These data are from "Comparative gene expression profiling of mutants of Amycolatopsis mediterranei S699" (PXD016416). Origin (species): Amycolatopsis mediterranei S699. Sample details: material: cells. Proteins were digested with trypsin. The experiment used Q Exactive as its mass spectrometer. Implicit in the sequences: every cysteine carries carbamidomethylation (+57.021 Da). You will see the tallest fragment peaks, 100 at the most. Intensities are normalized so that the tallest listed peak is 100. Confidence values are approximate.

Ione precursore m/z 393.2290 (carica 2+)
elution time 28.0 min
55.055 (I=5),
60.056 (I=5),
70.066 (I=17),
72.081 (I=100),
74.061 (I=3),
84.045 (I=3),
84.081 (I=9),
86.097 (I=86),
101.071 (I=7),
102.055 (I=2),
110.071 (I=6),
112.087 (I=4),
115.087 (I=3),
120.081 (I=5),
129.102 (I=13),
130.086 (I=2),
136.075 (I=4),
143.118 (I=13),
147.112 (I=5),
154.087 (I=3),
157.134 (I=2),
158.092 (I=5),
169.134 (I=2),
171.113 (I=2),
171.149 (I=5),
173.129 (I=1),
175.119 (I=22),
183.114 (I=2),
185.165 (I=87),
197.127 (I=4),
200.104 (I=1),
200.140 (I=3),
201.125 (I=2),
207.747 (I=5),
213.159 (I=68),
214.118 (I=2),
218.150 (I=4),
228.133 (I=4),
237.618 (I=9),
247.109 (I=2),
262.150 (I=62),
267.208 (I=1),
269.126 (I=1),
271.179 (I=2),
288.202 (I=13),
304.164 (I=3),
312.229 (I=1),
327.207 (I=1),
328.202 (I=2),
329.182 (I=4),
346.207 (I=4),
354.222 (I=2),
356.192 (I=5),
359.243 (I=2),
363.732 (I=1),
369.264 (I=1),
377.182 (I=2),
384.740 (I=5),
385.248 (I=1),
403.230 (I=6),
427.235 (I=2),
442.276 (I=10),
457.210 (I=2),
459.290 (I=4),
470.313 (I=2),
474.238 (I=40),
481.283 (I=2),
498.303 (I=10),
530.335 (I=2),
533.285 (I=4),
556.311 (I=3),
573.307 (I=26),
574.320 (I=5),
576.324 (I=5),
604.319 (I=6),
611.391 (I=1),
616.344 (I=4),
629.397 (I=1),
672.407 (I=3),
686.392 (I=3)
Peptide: VLVPDSR - firm
Formula: C34H60N10O11 | Bond coverage: 6 of 6 | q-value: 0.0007 | From protein: GntR family transcriptional regulator (RAM_19750, A0A9R0NXG0) | Protein's organism: Amycolatopsis mediterranei | Observed mass: 784.443 Da | Order not shown by the fragments: none
Fragment annotation:
y1	175.119
y2	262.150
y3	377.182
y4	474.238
y4²⁺	237.618
y5	573.307
y6	686.392
b2	213.159
b3	312.229
y1-NH3	158.092
y4-NH3	457.210
a2	185.165
VP-CO internal	169.134
VP internal	197.127
imm P	70.066
imm V	72.081
imm L/I	86.097
imm R-NH3	112.087